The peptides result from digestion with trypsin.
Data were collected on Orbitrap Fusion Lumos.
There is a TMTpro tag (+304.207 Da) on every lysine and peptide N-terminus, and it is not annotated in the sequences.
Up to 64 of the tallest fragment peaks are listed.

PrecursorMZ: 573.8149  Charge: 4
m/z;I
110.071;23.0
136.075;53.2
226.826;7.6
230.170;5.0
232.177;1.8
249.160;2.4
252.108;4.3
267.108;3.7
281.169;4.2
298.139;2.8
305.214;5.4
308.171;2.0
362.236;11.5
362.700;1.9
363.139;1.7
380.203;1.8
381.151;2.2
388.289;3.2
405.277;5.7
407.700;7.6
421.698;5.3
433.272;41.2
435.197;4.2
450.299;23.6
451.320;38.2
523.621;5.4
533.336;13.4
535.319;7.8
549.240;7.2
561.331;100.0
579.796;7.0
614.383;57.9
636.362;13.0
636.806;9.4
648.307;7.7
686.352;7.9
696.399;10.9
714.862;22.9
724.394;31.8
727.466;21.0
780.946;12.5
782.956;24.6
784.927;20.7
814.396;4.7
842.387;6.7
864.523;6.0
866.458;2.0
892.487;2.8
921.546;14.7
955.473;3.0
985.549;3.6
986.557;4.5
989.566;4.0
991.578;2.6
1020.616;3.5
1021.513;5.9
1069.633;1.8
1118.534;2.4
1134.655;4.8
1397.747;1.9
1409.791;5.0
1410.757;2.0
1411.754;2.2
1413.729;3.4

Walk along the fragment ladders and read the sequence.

A neutral mass of 2291.230 Da follows from the precursor at m/z 573.8149 with charge 4+.

y series, read from the C-terminus, starting from water plus a proton (19.018):
y1 451.320: +432.302 = K(+304.21)
y2 614.383: +163.063 = Y
y3 727.466: +113.083 = L/I
y4 864.523: +137.057 = H
y5 921.546: +57.023 = G
y6 1020.616: +99.070 = V
y7 1134.655: +114.039 = N
Subtracting the last y ion from MH+: 1157.58 = a gap, left open

b ladder, read from the N-terminal end, beginning with a proton (1.007):
b1 362.236: +361.229 = G with the terminal +304.21
b2 433.272: +71.036 = A
b3 561.331: +128.059 = Q
b4 724.394: +163.063 = Y
b6 892.487: +168.093 = a gap that could be A + P

Given the precursor mass, the b ion at 892.487 and the y ion at 1134.655 break bonds that are 266.10 apart: a gap that could be E + H

These steps get as far as GAQY<gap 168.093><gap 266.10>NVGHLYK, leaving the gaps open. I and L are not distinguished.

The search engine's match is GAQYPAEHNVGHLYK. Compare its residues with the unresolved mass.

168.093: PA, 168.090 by calculation
266.10: EH, 266.102 by calculation
The peptide's calculated mass is 2291.231 Da.

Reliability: 0.99
Labelled peaks:
- 451.320: y1+
- 614.383: y2+
- 727.466: y3+
- 864.523: y4+
- 921.546: y5+
- 1020.616: y6+
- 1134.655: y7+
- 636.362: y8++
- 784.927: y11++
- 523.621: y11+++
- 866.458: y12++
- 362.236: b1+
- 433.272: b2+
- 561.331: b3+
- 724.394: b4+
- 892.487: b6+
- 579.796: b8++
- 686.352: b10++
- 714.862: b11++
- 405.277: a2+
- 533.336: a3+
- 696.399: a4+
- 252.108: int(HN)
- 267.108: int(EH)
- 298.139: int(PAE)
- 308.171: int(GHL)
- 363.139: int(EHN-H2O)
- 381.151: int(EHN)
- 435.197: int(PAEH)
- 549.240: int(PAEHN)
- 648.307: int(PAEHNV)
- 110.071: H immonium
- 136.075: Y immonium
- 305.214: intact tag